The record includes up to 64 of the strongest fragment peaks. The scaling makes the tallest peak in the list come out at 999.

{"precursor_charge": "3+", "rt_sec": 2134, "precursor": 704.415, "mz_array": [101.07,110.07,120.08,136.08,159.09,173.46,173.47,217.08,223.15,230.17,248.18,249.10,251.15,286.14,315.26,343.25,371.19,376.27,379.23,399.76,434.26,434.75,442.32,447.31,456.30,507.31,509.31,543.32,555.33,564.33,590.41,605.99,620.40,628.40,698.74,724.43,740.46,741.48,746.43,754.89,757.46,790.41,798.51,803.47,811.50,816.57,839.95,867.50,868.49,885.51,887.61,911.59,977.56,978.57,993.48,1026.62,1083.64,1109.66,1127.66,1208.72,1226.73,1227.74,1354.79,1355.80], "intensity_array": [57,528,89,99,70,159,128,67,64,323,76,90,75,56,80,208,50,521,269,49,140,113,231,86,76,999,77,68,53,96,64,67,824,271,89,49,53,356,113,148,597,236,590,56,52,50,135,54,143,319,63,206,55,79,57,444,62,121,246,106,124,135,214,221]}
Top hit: (+229.16)-IVWLGIDTVQHLMK(+229.16) - very strong
Formula: C93[13C]8H165N21[15N]2O23S; Monoisotopic mass: 2110.2378 Da; Share of listed intensity explained: 78%; Cleavages seen: 13 of 13; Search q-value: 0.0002; Protein's organism: Chaetomium thermophilum; Order taken from the database: none
Ion assignments:
507.31: y2+
620.40: y3+
757.46: y4+
798.51: b5+
110.07: imm(H)
376.27: y1+
1026.62: b7+
741.48: b4+
230.17: cleaved tag
885.51: y5+
628.40: b3+
379.23: y4++
1127.66: b8+
442.32: b2+
1355.80: b10+ M+1
1354.79: b10+
343.25: b1+
911.59: b6+
868.49: b13++
1227.74: b9+ M+1
1226.73: b9+
1109.66: b8-H2O+
746.43: b11++
434.75: y5-NH3++
1208.72: b9-H2O+
698.74: prec-NH3+++
315.26: a1+
251.15: internal-HL
159.09: imm(W)
543.32: y7++
217.08: internal-DT
223.15: internal-HL-CO
101.07: imm(Q)
286.14: internal-GID

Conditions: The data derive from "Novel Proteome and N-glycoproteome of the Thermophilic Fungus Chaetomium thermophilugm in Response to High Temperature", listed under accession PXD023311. The sample analysed here came from Thermochaetoides thermophila. Proteins were proteolysed with trypsin. Tandem mass spectra were obtained on Q Exactive Plus by means of HCD fragmentation.